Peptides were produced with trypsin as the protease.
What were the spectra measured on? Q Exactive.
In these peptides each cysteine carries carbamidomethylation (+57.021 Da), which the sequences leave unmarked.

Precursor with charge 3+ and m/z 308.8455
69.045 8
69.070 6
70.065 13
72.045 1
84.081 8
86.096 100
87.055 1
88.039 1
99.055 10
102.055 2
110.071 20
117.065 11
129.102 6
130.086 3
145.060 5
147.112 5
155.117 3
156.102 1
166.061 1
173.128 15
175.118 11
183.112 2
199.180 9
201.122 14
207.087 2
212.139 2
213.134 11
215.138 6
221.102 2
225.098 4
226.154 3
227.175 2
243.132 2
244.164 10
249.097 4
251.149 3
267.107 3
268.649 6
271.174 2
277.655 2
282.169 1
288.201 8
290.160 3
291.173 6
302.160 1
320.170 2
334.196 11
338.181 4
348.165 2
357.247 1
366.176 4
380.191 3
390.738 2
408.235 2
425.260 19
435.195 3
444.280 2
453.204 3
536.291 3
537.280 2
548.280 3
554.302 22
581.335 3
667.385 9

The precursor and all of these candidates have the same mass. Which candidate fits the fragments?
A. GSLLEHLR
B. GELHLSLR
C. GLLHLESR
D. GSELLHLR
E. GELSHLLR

A fits best.

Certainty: 99%
Peak identities: 175.118 (y1), 288.201 (y2), 425.260 (y3), 213.134 (y3 2+), 554.302 (y4), 277.655 (y4 2+), 667.385 (y5), 334.196 (y5 2+), 390.738 (y6 2+), 145.060 (b2), 271.174 (y2-NH3), 408.235 (y3-NH3), 536.291 (y4-H2O), 537.280 (y4-NH3), 268.649 (y4-H2O 2+), 117.065 (a2), 173.128 (internal SL-CO), 183.112 (internal SL-H2O), 199.180 (internal LL-CO), 201.122 (internal SL), 215.138 (internal LE-CO), 227.175 (internal LL), 243.132 (internal LE), 249.097 (internal EH-H2O), 251.149 (internal HL), 267.107 (internal EH), 380.191 (internal LEH), 86.096 (immonium L/I), 102.055 (immonium E), 110.071 (immonium H)